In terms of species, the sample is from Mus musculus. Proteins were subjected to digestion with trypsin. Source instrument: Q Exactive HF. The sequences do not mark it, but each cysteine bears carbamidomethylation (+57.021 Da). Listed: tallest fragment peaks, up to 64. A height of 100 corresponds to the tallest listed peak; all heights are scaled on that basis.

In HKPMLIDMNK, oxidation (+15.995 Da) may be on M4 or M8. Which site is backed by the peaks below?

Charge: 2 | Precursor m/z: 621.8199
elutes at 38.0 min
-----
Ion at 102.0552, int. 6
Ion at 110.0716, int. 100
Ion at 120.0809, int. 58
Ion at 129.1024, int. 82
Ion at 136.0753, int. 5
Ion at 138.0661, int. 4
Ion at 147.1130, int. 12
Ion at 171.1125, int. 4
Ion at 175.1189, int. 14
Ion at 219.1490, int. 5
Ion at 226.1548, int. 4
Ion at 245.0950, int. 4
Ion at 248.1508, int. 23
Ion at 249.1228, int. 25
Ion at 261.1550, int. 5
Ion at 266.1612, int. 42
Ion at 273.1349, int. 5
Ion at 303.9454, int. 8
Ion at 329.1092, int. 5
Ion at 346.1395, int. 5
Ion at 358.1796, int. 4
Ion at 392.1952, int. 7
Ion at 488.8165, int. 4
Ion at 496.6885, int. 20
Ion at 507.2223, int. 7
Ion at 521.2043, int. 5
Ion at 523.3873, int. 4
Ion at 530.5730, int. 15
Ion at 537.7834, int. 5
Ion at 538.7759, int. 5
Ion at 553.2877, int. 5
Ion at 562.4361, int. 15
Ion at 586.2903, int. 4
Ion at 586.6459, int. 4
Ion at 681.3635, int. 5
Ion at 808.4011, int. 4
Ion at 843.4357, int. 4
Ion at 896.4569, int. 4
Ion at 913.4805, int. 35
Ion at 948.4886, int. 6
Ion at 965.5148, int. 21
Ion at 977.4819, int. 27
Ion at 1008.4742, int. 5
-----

A fit to y3 at 392.1952 and y4 at 507.2223 is obtained with M4 and not with M8. Result: site M4, HKPM[Oxidation]LIDMNK.

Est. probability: 0.99
Fragment annotation:
147.1130  y1
261.1550  y2
392.1952  y3
507.2223  y4
977.4819  y8
553.2877  y9 2+
266.1612  b2
129.1024  y1-H2O
913.4805  y8-CH4SO
248.1508  b2-H2O
358.1796  PM[Oxidation]L internal
586.2903  PM[Oxidation]LID internal
110.0716  H immonium